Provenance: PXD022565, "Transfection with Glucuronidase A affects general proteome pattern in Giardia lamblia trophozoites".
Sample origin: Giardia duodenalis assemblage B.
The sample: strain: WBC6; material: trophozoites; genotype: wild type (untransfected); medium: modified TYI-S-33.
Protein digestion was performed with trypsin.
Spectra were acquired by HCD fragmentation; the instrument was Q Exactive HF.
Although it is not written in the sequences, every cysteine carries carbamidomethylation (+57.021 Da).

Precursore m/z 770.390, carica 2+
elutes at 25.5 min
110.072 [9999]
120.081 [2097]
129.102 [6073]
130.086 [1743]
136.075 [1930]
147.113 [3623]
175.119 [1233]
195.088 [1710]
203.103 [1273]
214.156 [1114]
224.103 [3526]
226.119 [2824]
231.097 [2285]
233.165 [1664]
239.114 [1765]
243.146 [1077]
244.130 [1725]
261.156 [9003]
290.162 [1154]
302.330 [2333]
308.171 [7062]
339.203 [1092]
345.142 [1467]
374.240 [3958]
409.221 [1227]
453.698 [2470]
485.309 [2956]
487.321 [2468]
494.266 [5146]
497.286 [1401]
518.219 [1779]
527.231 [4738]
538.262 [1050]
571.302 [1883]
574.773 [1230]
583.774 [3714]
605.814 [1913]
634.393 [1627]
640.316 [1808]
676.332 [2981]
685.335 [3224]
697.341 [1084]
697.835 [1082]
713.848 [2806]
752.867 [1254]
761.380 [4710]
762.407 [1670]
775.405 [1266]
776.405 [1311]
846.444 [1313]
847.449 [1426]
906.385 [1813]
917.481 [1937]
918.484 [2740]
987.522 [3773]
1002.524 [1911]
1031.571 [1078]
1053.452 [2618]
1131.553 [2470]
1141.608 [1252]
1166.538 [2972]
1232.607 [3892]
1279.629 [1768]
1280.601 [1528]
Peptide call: LGHTECAHFLLNK - 0.99
Molecular formula: C68H106N20O19S
Share of listed intensity explained: 68%
Backbone bonds with an ion: 10 of 12
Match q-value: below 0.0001
Precursor neutral mass: 1538.765 Da
Fragment matches: 147.113 y1, 261.156 y2, 374.240 y3, 487.321 y4, 634.393 y5, 1002.524 y8, 1131.553 y9, 1232.607 y10, 685.335 y11(2+), 713.848 y12(2+), 308.171 b3, 409.221 b4, 538.262 b5, 906.385 b8, 453.698 b8(2+), 1053.452 b9, 527.231 b9(2+), 1166.538 b10, 583.774 b10(2+), 1279.629 b11, 640.316 b11(2+), 697.341 b12(2+), 129.102 y1-18, 130.086 y1-17, 243.146 y2-18, 244.130 y2-17, 676.332 y11-18(2+), 290.162 b3-18, 518.219 b9-18(2+), 574.773 b10-18(2+), 761.380 precursor-18(2+), 195.088 int GH, 203.103 int TE-28, 231.097 int TE, 239.114 int HT, 110.072 H immonium, 120.081 F immonium